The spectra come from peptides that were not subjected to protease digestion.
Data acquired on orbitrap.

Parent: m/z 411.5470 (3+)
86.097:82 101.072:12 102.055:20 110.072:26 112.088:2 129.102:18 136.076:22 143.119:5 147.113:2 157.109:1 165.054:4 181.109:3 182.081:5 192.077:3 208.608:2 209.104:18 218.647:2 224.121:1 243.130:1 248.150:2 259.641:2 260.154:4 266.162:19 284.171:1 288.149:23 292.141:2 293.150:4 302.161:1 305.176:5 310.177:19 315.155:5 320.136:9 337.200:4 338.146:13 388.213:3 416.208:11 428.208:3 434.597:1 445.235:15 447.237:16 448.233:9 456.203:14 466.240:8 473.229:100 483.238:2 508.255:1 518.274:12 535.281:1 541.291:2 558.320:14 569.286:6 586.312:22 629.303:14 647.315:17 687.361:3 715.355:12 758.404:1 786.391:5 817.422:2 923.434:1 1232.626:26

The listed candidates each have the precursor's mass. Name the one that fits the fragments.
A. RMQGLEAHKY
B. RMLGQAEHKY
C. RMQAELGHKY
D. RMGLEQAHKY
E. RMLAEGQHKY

A = RMQGLEAHKY.

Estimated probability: 0.99
Labelled peaks: b4 = 473.229, immonium L/I = 86.097, immonium H = 110.072, precursor = 1232.626, b2 = 288.149, immonium Y = 136.076, b5 = 586.312, immonium E = 102.055, internal-HK = 266.162, y2 = 310.177, internal-AH = 209.104, y5 = 647.315, y3 = 447.237, a4 = 445.235, b4-NH3 = 456.203, y5-H2O = 629.303, a5 = 558.320, internal-EAH = 338.146, b6 = 715.355, immonium Q = 101.072, y4 = 518.274, b3 = 416.208, internal-EAH-H2O = 320.136, internal-EAHK = 466.240, b5-NH3 = 569.286, y1 = 182.081, y5-H2O++ = 315.155, b7 = 786.391, internal-AHK = 337.200, y2-NH3 = 293.150, a2 = 260.154, a6 = 687.361, internal-AH-CO = 181.109, a3 = 388.213, y4++ = 259.641, immonium R-NH3 = 112.088, b3++ = 208.608, y7 = 817.422, y3++ = 224.121